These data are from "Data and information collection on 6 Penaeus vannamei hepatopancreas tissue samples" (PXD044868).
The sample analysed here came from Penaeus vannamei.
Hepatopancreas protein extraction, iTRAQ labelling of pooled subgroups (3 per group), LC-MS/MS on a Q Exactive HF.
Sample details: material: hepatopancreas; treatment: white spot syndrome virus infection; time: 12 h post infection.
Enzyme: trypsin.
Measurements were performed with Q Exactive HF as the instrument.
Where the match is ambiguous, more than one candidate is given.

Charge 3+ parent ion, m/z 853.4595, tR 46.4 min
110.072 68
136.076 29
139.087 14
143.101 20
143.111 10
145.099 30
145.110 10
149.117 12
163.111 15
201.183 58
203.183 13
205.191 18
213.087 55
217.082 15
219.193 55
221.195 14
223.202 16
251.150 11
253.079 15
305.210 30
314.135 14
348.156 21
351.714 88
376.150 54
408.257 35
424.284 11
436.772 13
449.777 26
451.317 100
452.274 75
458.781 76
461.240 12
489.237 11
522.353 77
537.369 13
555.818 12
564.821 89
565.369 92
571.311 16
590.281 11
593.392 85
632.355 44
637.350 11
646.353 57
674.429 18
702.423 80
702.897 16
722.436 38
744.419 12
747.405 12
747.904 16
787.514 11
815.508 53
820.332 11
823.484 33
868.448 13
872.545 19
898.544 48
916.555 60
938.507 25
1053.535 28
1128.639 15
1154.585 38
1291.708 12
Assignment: [iTRAQ8plex]-FIHLTPDYLTDDTEAAK[iTRAQ8plex]
Estimated probability: 99%
Not ruled out: none close
Mods: an iTRAQ 8-plex tag on the N-terminus and an iTRAQ 8-plex tag on K17
Formula: C102[13C]14H180N26[15N]2O36
Precursor error: +1.6 ppm
Share of listed intensity explained: 74%
Backbone bonds with an ion: 14 of 16
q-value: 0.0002
Protein: VWFA domain-containing protein (C7M84_015309, A0A423SR00)
Residues: 140-156
Fragment ions:
110.072 68 immonium H
136.076 29 immonium Y
139.087 14 ?
143.101 20 ?
143.111 10 ?
145.099 30 ?
145.110 10 ?
149.117 12 ?
163.111 15 ?
201.183 58 ?
203.183 13 ?
205.191 18 ?
213.087 55 int(PD)
217.082 15 int(TD)
219.193 55 ?
221.195 14 ?
223.202 16 ?
251.150 11 int(IH)
253.079 15 ?
305.210 30 ?
314.135 14 int(TPD)
348.156 21 ?
351.714 88 b3^2+
376.150 54 int(PDY)
408.257 35 b4^2+
424.284 11 a1
436.772 13 ?
449.777 26 b5-18^2+
451.317 100 y1
452.274 75 ?
458.781 76 b5^2+
461.240 12 y6-17^2+
489.237 11 int(PDYL)
522.353 77 y2
537.369 13 a2
555.818 12 b7-18^2+
564.821 89 b7^2+
565.369 92 b2
571.311 16 ?
590.281 11 int(PDYLT)
593.392 85 y3
632.355 44 ?
637.350 11 b8-18^2+
646.353 57 b8^2+
674.429 18 a3
702.423 80 b3
702.897 16 b9^2+
722.436 38 y4
744.419 12 b10-18^2+
747.405 12 ?
747.904 16 ?
787.514 11 a4
815.508 53 b4
820.332 11 ?
823.484 33 y5
868.448 13 b12^2+
872.545 19 ?
898.544 48 b5-18
916.555 60 b5
938.507 25 y6
1053.535 28 y7
1128.639 15 b7
1154.585 38 y8
1291.708 12 b8